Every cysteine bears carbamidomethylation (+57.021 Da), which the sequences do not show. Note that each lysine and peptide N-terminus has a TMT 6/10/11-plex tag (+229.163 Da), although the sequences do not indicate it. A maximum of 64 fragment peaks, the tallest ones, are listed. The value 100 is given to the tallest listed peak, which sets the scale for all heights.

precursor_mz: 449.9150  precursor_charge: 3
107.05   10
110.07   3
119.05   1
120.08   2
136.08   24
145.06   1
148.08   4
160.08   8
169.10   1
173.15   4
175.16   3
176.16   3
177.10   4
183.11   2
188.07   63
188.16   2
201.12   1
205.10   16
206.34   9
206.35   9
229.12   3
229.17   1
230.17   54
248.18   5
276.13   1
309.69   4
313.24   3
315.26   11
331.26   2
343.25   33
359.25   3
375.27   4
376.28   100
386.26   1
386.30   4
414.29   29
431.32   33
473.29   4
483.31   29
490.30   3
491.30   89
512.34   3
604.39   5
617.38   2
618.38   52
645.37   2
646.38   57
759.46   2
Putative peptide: LAS[Phospho]YLDK
Estimated probability: 0.99
Molecular formula: C53[13C]8H101N10[15N]2O19P
Monoisotopic mass: 1346.7253 Da
Explained intensity: 63%
Bond coverage: 5 of 6
Annotation:
136.08: Y immonium
201.12: int. LD-CO
229.12: int. LD
230.17: intact tag
315.26: a1
343.25: b1
359.25: y1-NH3
376.28: y1
386.30: a2
414.29: b2
473.29: y2-H2O
483.31: b3-H3PO4
491.30: y2
604.39: y3
646.38: b4-H3PO4
759.46: b5-H3PO4

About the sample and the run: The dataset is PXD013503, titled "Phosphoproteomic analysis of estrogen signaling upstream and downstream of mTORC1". Organism(s): Homo sapiens. Sample details: strain: MCF-7; material: cells; mixed conditions: estrogen; estrogen plus rapamycin. Data were collected on Q Exactive.